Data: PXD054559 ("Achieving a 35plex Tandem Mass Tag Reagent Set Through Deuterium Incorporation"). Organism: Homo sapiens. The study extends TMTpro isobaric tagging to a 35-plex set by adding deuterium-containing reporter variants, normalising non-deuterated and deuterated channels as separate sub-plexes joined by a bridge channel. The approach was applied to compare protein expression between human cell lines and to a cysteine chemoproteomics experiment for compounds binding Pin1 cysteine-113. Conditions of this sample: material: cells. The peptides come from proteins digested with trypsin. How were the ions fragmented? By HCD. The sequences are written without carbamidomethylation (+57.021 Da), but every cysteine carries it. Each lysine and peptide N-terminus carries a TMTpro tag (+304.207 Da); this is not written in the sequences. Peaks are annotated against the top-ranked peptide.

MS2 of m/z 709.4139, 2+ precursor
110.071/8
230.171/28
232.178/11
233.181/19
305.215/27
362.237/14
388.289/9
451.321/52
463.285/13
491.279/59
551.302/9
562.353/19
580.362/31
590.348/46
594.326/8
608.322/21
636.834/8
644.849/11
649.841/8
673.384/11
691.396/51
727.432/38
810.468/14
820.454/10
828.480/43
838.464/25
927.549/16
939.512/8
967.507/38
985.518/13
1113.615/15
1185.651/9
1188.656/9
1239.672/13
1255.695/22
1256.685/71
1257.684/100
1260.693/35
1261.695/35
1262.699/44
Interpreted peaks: 305.215 = intact tag; 362.237 = b1+; 451.321 = y1+; 463.285 = a2+; 491.279 = b2+; 562.353 = a3+; 580.362 = y2+; 590.348 = b3+; 673.384 = b4-H2O+; 691.396 = b4+; 727.432 = y3+; 810.468 = y4-H2O+; 820.454 = b5-H2O+; 828.480 = y4+; 838.464 = b5+; 927.549 = y5+; 939.512 = a6+; 967.507 = b6+
First choice: GEVTFEK
P(correct): 99%
Calculated mass: 1416.8110 Da | Error: +1.6 ppm | Intensity explained: 50% | Taxon: Homo sapiens | Precursor neutral mass: 1416.813 Da | Order not fixed by the main ion series: none